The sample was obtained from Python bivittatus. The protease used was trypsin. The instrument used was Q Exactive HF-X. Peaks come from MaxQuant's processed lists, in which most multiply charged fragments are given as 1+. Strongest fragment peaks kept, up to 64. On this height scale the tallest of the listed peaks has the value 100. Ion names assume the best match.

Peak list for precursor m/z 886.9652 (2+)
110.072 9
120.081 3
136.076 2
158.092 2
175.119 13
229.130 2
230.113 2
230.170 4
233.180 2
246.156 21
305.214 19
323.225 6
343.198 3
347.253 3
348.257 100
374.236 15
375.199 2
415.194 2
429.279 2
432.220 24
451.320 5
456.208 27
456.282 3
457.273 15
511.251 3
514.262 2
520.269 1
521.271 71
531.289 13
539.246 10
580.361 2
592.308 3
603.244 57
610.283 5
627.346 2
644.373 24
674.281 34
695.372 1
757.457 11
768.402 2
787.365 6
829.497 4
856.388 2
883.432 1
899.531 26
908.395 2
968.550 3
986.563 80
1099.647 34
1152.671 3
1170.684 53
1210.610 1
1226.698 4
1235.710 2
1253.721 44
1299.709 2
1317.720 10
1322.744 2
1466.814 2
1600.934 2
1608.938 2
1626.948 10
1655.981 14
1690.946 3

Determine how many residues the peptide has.
The peptide is 14 residues long.

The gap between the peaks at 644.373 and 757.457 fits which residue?
The separation is 113.084, consistent with leucine or isoleucine (L/I) at residue mass 113.084.

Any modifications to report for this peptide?
Reportable modification: yes; a TMTpro tag on the N-terminus, trioxidation on C1 and oxidation on M2.

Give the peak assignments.
y1 +R: 175.119
y2 +A: 246.156
y3 +E: 375.199
y4 +G: 432.220
y5 +V: 531.289
y6 +L: 644.373
y7 +I: 757.457
y9 +AA: 899.531
y10 +S: 986.563
y11 +L: 1099.647
y12 +A: 1170.684
y13 +M[Oxidation]: 1317.720
b1 +[TMTpro]-C[Trioxidation]: 456.208
b2 +M[Oxidation]: 603.244
b3 +A: 674.281
b4 +L: 787.365
y1-NH3: 158.092
y2-NH3: 229.130
y4-NH3: 415.194
y5-NH3: 514.262
y6-NH3: 627.346
y10-H2O: 968.550
y12-H2O: 1152.671
y13-CH4SO: 1253.721
y13-H2O: 1299.709
b2-CH4SO: 539.246
b3-CH4SO: 610.283
b5-H2O: 856.388
int SAA: 230.113
int ALSA: 343.198
tag ion: 305.214

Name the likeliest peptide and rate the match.
  [TMTpro]-C[Trioxidation]M[Oxidation]ALSAAILVGEAR: high

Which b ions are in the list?
b1, b2, b3 and b4.

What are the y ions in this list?
y1, y2, y3, y4, y5, y6, y7, y9, y10, y11, y12 and y13.

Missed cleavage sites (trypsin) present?
Missed sites: 0.